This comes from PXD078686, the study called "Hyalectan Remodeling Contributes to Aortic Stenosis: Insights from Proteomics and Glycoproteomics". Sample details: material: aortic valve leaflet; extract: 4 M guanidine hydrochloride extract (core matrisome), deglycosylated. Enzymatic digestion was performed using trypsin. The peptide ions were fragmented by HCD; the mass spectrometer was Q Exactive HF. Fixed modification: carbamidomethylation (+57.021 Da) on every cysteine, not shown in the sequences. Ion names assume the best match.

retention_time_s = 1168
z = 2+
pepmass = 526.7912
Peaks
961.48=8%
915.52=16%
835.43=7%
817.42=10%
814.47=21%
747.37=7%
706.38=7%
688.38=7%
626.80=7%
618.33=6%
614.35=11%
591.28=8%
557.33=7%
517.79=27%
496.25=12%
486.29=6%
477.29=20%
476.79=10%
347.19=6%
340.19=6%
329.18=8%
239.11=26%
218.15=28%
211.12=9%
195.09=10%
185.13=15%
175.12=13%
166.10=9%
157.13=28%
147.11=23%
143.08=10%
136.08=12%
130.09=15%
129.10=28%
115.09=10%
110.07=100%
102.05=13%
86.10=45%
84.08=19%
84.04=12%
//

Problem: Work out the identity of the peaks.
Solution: y1 at 147.11; y2 at 218.15; y3 at 347.19; y5 at 557.33; y6 at 614.35; y8 at 814.47; y9 at 915.52; b2 at 239.11; b5 at 496.25; b7 at 706.38; b8 at 835.43; y1-H2O at 129.10; y1-NH3 at 130.09; y3-H2O at 329.18; b7-H2O at 688.38; b8-H2O at 817.42; a2 at 211.12; precursor-H2O^2+ at 517.79; internal PLE at 340.19; imm E-H2O at 84.04; imm K-NH3 at 84.08; imm L/I at 86.10; imm E at 102.05; imm H at 110.07

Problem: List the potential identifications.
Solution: HTSLGPLEAK [0.99]

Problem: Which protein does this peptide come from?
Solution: Complement component C8 alpha chain (C8A, P07357), residues 470 to 479.

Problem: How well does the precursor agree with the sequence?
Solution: The error is +1.6 ppm, given a calculated m/z of 526.7904.

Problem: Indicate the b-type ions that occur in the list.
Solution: b2, b5, b7 and b8.

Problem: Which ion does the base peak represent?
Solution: The signal at m/z 110.07 corresponds to imm H, namely the immonium ion of histidine.